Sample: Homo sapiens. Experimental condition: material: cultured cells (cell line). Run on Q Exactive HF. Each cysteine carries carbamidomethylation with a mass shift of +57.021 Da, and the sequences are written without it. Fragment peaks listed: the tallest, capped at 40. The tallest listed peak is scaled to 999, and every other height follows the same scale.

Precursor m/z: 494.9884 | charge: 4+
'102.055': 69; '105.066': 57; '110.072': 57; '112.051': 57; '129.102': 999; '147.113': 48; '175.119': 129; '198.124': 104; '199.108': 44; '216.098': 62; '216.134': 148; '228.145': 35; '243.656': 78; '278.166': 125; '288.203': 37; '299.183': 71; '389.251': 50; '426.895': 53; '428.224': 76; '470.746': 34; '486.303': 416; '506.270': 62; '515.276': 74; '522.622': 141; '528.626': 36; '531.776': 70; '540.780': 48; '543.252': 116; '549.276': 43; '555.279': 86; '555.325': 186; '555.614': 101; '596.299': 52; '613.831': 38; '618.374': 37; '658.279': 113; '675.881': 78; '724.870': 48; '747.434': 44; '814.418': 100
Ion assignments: none
ID: none found